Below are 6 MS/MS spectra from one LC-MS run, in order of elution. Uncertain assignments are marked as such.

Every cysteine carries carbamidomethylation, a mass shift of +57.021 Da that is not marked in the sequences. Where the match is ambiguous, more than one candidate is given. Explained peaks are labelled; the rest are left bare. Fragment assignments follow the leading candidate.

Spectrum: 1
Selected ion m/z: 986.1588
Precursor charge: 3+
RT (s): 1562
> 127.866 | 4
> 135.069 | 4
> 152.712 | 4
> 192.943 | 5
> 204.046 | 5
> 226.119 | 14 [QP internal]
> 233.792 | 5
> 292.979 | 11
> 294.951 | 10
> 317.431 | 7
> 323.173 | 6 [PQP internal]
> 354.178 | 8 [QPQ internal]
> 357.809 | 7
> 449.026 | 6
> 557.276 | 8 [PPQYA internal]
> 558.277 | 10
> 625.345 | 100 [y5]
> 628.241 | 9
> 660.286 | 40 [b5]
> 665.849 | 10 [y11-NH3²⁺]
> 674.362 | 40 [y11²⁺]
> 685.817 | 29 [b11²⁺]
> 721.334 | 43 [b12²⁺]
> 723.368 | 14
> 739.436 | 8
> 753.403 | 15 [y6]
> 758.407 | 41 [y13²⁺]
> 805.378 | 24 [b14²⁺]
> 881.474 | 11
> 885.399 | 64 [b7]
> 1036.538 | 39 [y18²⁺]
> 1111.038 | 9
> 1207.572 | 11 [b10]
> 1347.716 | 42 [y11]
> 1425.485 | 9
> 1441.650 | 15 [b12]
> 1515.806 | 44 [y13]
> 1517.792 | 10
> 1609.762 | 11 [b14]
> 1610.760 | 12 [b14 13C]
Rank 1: Q[Deamidated]HQHQPQPPQYAPAPQQLQQPPQQR
Posterior probability: 60%
Competing matches: QHQHQ[Deamidated]PQPPQYAPAPQQLQQPPQQR (15%); QHQ[Deamidated]HQPQPPQYAPAPQQLQQPPQQR (15%)
These differ only in where the modification sits.

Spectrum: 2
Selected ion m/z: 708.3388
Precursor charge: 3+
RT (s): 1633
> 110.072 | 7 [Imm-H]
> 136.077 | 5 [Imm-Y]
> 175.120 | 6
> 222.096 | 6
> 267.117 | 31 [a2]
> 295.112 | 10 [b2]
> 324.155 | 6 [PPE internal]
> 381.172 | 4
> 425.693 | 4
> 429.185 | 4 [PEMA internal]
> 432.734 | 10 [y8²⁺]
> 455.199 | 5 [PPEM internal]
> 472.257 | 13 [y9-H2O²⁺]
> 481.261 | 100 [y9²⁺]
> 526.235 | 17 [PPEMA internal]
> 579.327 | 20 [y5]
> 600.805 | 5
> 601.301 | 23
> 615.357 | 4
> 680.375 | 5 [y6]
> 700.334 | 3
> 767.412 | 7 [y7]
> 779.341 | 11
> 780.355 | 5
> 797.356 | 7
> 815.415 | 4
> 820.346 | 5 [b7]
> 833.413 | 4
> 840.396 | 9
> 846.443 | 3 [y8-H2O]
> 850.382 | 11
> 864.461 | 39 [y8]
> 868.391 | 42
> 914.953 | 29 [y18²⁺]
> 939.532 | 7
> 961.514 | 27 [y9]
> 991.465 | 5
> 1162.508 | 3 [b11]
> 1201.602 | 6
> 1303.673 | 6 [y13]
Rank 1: MYPPEMAPSSAPPSTPPTHK
Posterior probability: 90%

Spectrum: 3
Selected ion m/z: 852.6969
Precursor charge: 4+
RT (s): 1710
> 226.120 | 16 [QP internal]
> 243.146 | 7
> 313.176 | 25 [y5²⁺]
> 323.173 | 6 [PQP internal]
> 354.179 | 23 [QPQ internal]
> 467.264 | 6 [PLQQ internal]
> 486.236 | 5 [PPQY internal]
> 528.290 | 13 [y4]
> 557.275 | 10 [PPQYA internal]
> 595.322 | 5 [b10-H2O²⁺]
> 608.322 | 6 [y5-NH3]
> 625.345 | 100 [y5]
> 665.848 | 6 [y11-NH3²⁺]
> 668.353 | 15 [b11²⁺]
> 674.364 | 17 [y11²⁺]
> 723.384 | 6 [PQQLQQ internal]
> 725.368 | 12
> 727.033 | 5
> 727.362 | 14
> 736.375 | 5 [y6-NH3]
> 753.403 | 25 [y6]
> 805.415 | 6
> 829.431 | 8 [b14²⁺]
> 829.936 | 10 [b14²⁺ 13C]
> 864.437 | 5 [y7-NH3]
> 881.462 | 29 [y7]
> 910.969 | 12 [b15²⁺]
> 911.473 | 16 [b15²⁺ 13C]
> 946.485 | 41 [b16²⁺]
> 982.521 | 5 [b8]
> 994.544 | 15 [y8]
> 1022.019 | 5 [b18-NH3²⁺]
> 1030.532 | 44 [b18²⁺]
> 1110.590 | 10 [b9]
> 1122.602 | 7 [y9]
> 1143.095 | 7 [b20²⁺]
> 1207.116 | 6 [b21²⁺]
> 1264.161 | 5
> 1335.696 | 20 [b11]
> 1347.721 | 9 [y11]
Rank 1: LPLQQHQHQPQPPQYAPAPQQLQQPPQQR isolated at M+1
Posterior probability: 90%

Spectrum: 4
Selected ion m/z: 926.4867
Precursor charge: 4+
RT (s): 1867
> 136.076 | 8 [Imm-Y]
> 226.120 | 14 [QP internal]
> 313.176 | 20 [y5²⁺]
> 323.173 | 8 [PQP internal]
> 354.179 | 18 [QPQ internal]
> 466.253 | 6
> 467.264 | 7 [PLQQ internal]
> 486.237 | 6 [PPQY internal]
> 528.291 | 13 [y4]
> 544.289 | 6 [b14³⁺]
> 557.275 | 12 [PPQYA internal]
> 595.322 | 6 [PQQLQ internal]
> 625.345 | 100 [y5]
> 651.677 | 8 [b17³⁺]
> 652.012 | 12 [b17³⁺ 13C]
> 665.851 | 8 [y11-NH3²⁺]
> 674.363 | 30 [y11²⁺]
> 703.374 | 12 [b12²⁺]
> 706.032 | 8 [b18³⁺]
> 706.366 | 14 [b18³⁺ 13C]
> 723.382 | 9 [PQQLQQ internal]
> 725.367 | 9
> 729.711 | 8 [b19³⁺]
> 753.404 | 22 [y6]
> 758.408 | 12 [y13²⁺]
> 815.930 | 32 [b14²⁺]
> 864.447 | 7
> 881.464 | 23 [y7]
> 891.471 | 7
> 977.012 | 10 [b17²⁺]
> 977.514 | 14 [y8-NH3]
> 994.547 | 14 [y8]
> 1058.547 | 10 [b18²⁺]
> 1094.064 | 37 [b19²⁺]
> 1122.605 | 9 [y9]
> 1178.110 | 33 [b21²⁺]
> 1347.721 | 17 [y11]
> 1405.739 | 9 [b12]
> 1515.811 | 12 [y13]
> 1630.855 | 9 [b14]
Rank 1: PPTLPLQQHQHQPQPPQYAPAPQQLQQPPQQR isolated at M+1
Posterior probability: 90%

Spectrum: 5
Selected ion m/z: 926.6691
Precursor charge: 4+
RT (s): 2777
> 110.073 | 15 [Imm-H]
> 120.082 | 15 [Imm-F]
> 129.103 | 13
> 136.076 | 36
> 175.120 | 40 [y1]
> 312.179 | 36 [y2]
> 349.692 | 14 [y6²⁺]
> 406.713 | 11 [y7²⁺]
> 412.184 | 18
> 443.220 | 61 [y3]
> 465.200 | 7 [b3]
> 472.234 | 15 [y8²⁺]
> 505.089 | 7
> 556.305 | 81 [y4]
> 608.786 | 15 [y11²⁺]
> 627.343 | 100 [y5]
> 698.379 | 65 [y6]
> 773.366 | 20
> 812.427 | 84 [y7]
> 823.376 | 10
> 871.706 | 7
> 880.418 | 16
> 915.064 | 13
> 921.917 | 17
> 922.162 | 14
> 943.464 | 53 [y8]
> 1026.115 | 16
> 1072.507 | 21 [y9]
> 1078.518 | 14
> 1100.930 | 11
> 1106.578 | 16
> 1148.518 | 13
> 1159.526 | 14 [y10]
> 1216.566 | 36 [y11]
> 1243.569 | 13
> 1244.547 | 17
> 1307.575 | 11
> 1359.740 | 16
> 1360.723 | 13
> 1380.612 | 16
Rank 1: [Carbamyl]-HFHQERRGGSLDINDGHCGTGLGSEMNAALMHR
Posterior probability: 90%

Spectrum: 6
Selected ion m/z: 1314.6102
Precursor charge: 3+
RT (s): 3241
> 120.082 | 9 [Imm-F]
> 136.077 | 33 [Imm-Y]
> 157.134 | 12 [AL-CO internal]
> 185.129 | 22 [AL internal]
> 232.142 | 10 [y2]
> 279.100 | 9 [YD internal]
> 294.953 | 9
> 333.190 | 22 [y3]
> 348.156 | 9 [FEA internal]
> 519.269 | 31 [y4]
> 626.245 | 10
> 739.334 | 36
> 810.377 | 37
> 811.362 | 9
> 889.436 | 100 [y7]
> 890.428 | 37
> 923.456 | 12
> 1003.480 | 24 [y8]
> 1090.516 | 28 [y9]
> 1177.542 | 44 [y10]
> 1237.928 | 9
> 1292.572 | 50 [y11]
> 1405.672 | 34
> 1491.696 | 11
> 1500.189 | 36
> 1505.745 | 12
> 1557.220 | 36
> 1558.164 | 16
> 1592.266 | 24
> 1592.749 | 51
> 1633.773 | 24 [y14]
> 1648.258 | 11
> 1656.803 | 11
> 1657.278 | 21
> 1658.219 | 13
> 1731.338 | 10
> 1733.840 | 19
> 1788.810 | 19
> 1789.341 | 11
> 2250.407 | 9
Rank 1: [Carbamyl]-LYDFEALEDDELGFHSGEVVEVLDSSNPSWWTGR
Posterior probability: 90%

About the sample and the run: Sample species: Homo sapiens. Fragmentation used: HCD.